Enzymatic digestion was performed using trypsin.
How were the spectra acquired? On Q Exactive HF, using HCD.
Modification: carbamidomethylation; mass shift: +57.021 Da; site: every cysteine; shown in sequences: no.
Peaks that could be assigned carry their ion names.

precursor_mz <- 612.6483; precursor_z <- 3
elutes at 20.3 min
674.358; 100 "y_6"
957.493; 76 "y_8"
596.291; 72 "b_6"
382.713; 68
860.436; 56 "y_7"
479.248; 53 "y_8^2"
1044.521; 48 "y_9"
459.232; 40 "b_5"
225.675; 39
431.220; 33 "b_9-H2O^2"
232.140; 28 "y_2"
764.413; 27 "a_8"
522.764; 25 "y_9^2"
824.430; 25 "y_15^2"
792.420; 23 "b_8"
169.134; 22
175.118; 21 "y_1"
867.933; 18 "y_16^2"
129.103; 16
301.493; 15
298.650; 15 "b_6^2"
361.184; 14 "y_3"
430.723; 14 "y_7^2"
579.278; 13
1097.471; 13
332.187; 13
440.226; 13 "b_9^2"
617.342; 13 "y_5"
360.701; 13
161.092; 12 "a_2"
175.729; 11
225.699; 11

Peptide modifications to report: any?
No, none.

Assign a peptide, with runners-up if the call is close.
TSGGRHPVSPWGQKEGR (99%)

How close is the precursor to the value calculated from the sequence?
Error in ppm: +2.4 (calculated m/z 612.6468).

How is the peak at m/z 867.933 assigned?
The ion y_16^2 gives the peak at m/z 867.933; it corresponds to the last 16 residues (SGGRHPVSPWGQKEGR), charge 2+.

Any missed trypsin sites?
The missed-cleavage count is 2, with no cut after R5 and K14.

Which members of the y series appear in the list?
y1, y2, y3, y5, y6, y7, y8, y9, y15 and y16.